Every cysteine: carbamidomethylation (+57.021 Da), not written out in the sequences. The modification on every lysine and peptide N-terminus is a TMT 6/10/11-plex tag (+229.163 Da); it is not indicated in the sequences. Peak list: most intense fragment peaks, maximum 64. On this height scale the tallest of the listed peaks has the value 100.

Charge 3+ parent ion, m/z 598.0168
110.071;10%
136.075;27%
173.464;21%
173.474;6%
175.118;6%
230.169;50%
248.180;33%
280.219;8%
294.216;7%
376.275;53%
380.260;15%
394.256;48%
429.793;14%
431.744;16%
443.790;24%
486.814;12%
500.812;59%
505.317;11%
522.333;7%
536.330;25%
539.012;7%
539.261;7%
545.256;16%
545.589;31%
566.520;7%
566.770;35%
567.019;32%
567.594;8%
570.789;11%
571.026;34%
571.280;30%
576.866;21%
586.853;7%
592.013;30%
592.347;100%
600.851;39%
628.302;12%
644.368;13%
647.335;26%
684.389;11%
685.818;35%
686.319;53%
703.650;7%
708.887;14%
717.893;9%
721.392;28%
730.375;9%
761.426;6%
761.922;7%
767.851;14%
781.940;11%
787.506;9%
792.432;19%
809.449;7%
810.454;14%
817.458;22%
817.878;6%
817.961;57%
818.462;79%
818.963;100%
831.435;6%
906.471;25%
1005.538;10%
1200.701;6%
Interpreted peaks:
376.275 → y1
505.317 → y2
592.347 → y3
721.392 → y4
792.432 → y5
906.471 → y6
1005.538 → y7
294.216 → b1(2+)
787.506 → b3
394.256 → b3(2+)
443.790 → b4(2+)
500.812 → b5(2+)
536.330 → b6(2+)
1200.701 → b7
600.851 → b7(2+)
644.368 → b8(2+)
708.887 → b9(2+)
592.013 → parent-18(3+)
230.169 → whole tag
Peptide call: KAEVNAESEK
Confidence: very high
Modifications: only the fixed ones; Chemical formula: C69[13C]12H137N16[15N]3O25; Precursor mass error: -3.4 ppm; Backbone bonds with an ion: 8 of 9; From protein: Mob1 family protein (CTHT_0033030, G0S5I0); Location: 620-629; Measured neutral mass: 1791.029 Da; Order not shown by the fragments: A2-E3

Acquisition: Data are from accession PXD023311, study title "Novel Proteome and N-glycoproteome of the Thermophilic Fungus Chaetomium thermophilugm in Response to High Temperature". organism=Thermochaetoides thermophila. Sample conditions: strain: CGMCC 3.17990; material: mycelium; medium: CCM medium; time: 3 days growth; temperature: 30, 50 and 55 °C mixed in one TMT set; fraction: 10. The proteins underwent trypsin digestion. Instrument: Q Exactive Plus; fragmentation: HCD.